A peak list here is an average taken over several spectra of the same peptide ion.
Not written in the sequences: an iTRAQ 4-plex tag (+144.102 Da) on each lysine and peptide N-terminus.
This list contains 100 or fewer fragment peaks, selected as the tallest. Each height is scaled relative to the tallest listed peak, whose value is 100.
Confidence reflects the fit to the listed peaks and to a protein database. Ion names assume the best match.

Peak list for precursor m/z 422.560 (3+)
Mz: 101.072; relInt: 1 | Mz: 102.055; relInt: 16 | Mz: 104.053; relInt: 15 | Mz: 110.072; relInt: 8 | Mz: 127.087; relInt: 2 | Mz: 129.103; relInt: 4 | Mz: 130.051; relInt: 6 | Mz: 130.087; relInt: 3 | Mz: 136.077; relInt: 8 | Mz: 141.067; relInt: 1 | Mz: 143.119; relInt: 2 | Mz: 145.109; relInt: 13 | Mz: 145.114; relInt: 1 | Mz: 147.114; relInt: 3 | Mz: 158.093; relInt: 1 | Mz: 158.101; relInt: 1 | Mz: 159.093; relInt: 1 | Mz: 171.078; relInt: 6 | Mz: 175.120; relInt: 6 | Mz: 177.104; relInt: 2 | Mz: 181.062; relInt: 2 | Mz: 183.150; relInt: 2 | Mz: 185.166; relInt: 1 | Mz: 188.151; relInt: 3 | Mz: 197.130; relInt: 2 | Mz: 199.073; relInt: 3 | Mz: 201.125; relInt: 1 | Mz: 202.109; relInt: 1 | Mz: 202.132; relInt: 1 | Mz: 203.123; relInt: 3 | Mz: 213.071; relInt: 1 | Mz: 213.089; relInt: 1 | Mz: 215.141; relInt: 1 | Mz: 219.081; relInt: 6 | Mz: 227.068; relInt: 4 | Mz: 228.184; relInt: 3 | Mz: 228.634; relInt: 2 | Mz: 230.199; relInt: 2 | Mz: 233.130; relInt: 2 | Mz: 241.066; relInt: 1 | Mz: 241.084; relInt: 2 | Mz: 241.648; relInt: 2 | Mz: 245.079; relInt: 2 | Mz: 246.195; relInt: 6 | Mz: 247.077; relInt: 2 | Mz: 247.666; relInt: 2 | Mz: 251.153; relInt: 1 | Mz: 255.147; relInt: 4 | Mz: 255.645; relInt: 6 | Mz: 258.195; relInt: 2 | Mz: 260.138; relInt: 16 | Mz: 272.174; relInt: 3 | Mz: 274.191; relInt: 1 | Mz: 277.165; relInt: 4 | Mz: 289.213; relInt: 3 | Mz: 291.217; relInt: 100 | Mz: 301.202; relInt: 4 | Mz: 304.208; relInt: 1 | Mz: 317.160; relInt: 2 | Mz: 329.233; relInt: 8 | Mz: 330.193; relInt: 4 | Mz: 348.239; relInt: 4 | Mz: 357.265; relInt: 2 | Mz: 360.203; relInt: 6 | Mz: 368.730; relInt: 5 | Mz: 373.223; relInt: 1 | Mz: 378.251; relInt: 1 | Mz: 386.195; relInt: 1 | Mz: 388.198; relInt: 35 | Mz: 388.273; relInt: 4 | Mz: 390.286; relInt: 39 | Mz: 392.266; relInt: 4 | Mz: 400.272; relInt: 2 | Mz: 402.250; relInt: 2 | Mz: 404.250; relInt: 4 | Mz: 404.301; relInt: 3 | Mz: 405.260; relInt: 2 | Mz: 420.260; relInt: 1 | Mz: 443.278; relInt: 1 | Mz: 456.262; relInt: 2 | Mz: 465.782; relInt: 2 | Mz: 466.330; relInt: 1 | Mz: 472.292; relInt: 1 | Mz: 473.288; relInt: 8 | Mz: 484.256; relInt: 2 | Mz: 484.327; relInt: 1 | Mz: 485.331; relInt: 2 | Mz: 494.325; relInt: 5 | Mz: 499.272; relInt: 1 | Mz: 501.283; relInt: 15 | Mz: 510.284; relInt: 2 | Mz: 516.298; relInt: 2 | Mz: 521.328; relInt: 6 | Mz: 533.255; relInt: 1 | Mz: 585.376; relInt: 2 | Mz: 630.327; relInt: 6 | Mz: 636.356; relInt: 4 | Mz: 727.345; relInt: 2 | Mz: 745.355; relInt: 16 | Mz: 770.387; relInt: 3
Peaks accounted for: 291.217 y1 +K, 390.286 y2 +V, 521.328 y3 +M, 636.356 y4 +D, 260.138 b1 +D, 388.198 b2 +Q, 501.283 b3 +L, 630.327 b4 +E, 745.355 b5 +D, 274.191 y1-NH3, 484.256 b3-NH3, 727.345 b5-H2O, 360.203 a2, 473.288 a3, 219.081 int. DM-CO, 227.068 int. ED-H2O, 245.079 int. ED, 247.077 int. DM, 101.072 immonium Q, 102.055 immonium E, 104.053 immonium M, 145.109 tag ion
Match: DQLEDMVK
Est. probability: 99%
Other contenders: nothing close
Modified residues: only the fixed ones | Elemental formula: C48[13C]6H92N12[15N]2O18S | Share of listed intensity explained: 60% | Cleavages seen: 7 of 7 | Order taken from the database: none

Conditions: Sample organism: Plasmodium falciparum. The method of fragmentation was HCD.